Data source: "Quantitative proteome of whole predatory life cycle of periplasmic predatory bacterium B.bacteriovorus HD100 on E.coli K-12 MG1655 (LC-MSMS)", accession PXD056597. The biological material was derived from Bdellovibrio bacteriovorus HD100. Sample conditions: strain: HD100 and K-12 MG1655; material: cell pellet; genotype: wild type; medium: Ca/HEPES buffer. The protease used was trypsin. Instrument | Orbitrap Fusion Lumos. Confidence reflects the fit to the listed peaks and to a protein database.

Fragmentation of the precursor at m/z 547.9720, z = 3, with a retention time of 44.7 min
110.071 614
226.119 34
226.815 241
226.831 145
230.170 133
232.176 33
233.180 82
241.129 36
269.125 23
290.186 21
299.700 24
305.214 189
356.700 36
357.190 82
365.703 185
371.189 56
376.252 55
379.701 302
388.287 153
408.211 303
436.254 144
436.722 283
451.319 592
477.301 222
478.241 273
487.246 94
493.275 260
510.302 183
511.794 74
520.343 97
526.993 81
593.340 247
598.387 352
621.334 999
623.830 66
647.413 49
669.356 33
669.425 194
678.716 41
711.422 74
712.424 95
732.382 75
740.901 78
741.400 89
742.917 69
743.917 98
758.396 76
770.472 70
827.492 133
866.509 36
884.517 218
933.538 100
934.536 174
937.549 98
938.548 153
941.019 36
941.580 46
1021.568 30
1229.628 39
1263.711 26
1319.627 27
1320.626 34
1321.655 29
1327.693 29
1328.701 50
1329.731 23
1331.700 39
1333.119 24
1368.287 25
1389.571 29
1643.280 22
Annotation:
621.334 → b(3)
110.071 → H immonium
451.319 → y(1)
598.387 → y(2)
408.211 → b(5)^2+
379.701 → b(4)^2+
436.722 → b(6)^2+
478.241 → b(7)-18^2+
493.275 → b(2)
593.340 → a(3)
884.517 → y(6)
669.425 → y(3)
305.214 → cleaved tag
436.254 → b(1)
827.492 → y(5)
487.246 → b(7)^2+
758.396 → b(4)
770.472 → y(4)
371.189 → b(4)-17^2+
866.509 → y(6)-18
1021.568 → y(7)
299.700 → y(2)^2+
Best match: [+304.2071]-MGQHGGTAFK[+304.2071]
Conf.: almost certain, 99%
PTMs: a TMTpro tag on the N-terminus and a TMTpro tag on K10
Cleavages seen: 9 of 9
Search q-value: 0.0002
Protein: Putative fibronectin type III domain protein (Bd2866, Q6MJB5)
Order taken from the database: none